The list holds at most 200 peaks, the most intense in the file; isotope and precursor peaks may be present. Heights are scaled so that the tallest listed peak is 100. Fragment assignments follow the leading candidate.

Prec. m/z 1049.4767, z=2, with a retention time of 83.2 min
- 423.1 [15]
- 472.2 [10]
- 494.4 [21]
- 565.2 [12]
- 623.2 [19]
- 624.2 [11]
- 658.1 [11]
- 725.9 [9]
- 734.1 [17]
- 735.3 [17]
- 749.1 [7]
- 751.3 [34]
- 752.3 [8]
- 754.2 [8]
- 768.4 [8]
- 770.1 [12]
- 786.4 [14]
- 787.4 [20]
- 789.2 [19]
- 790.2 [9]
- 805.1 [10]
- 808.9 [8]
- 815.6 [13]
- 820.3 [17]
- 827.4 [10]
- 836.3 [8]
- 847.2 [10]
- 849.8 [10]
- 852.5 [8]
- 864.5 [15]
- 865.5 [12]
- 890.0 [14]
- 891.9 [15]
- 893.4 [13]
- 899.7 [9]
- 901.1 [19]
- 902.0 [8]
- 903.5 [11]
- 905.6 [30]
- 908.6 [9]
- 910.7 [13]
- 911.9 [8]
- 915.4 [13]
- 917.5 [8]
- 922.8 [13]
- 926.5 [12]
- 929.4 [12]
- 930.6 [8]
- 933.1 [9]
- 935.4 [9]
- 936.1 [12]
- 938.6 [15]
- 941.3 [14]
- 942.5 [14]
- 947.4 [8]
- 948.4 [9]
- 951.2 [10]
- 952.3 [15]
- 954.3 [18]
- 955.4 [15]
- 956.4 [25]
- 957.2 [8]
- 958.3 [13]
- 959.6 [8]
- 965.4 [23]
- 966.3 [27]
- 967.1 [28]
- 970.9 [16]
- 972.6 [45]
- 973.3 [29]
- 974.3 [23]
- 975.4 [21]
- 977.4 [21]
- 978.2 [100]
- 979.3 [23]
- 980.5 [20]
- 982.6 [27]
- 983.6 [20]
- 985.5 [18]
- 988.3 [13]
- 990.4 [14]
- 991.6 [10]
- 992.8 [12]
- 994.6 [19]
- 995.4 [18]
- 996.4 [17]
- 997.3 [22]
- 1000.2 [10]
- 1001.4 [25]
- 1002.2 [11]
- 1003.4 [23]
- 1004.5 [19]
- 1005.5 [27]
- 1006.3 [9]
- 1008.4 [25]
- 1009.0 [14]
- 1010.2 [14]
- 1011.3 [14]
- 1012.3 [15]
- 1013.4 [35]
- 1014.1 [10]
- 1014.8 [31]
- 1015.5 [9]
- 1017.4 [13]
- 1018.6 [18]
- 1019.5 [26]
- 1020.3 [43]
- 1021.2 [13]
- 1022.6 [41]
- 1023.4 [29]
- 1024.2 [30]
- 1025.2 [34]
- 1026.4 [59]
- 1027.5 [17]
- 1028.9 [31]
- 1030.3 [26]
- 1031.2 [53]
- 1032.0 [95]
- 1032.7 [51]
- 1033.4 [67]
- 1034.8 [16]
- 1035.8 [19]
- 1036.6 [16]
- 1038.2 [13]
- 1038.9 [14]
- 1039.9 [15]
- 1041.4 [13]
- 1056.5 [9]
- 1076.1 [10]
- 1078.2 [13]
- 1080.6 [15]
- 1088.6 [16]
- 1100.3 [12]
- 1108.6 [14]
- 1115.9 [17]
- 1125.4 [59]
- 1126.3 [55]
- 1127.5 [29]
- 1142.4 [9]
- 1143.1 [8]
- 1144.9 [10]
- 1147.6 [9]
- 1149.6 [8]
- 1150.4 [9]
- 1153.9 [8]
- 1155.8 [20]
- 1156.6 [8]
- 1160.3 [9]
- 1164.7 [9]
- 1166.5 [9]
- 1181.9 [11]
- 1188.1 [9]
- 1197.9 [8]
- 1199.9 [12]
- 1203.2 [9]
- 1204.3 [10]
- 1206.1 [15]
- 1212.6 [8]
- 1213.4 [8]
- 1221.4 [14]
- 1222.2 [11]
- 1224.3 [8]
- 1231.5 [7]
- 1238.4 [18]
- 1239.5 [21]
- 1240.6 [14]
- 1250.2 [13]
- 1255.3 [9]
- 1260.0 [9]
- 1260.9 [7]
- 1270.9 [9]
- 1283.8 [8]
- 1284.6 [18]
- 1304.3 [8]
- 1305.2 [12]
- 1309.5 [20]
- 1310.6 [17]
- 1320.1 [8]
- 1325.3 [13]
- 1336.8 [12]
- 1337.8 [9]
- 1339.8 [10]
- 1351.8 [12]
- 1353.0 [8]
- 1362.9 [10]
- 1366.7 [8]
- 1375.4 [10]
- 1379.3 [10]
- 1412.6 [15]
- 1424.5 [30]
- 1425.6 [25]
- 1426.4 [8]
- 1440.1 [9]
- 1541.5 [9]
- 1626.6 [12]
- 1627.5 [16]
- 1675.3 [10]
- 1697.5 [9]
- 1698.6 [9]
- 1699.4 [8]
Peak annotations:
423.1	y3
623.2	y5
751.3	y6
864.5	y7
965.4	y8
1125.4	y9
1238.4	y10
1309.5	y11
1424.5	y12
1626.6	y14
472.2	b4
789.2	b7
973.3	b9
752.3	y6 M+1
790.2	b7 M+1
974.3	b9 M+1
1310.6	y11 M+1
1425.6	y12 M+1
Leading candidate: WDVASDDALC(cam)TLQEAFEK [good]
Theoretical neutral mass: 2096.9361 Da | Bonds covered: 10 of 17 | Observed mass: 2096.939 Da | Order not fixed by the main ion series: W1-A4, S5-D6, E14-A15, F16-K18

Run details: Enzyme: trypsin. Fragmentation method: CID. Expect fragment mass errors of up to 0.5 m/z.